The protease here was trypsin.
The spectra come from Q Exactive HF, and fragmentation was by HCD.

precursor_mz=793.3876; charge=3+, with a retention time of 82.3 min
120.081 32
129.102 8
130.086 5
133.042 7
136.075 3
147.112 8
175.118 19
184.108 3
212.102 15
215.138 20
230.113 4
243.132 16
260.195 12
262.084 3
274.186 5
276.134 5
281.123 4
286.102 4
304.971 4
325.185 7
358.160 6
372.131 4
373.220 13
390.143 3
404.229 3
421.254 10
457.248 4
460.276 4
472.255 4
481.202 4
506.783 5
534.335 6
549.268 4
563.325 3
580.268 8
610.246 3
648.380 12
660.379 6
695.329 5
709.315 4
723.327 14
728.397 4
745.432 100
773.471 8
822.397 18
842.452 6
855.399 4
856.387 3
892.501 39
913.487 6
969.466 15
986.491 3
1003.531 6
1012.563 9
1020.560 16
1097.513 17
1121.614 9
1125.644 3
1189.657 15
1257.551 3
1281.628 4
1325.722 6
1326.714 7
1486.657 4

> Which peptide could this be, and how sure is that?
LEDLDHVFQC(cam)TQFPNIFVR, probability 99%

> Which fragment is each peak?
745.432 [y6], 892.501 [y7], 120.081 [Imm-F], 215.138 [a2], 175.118 [y1], 822.397 [b7], 1097.513 [b9], 1020.560 [y8], 243.132 [b2], 969.466 [b8], 212.102 [internal PN], 723.327 [b6], 373.220 [y6++], 648.380 [y5], 421.254 [y3], 1121.614 [y9], 133.042 [Imm-C(cam)], 325.185 [internal PNI], 358.160 [b3], 534.335 [y4], 1003.531 [y8-NH3], 276.134 [internal FQ], 695.329 [a6], 274.186 [y2], 549.268 [b9++], 472.255 [internal FPNI], 1486.657 [b12], 230.113 [internal TQ], 481.202 [internal DLDH], 1281.628 [y10], 372.131 [internal QC(cam)T-H2O], 390.143 [internal QC(cam)T], 1257.551 [b10], 184.108 [internal PN-CO], 262.084 [internal C(cam)T], 404.229 [y3-NH3]

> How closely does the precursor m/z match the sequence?
Theoretical m/z 793.3914; mass error -4.8 ppm.

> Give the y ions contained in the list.
y1, y2, y3, y4, y5, y6, y7, y8, y9 and y10.